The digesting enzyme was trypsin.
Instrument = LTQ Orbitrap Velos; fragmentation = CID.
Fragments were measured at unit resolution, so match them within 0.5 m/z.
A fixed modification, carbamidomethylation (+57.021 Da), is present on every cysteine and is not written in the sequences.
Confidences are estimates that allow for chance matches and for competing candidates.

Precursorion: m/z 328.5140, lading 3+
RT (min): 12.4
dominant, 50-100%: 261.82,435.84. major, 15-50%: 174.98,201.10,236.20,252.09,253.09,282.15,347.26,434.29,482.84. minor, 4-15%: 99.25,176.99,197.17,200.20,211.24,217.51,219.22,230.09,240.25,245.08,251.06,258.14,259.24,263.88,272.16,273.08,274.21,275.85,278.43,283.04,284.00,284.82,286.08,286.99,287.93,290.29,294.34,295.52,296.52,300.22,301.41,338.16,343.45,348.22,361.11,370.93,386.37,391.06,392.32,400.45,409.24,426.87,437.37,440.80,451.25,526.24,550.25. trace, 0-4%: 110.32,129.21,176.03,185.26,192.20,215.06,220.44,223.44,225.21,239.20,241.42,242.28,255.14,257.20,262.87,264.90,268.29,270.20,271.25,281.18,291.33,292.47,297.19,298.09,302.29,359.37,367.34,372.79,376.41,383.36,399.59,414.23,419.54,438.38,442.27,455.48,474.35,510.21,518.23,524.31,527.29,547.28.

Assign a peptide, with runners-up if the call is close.
LSHVISGDR
Confidence: 99%
Could also be: none close

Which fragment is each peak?
y1 at 174.98, b2 at 201.10, b5^2 at 275.85, y2 at 290.29, y3 at 347.26, y4 at 434.29, y8^2 at 435.84, b4 at 437.37, b4 iso1 at 438.38

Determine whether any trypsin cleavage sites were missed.
It has none.

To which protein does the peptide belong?
Beta-hexosaminidase 3 (HEXO3, Q8L7S6), residues 83 to 91 (shared; other genes: 4).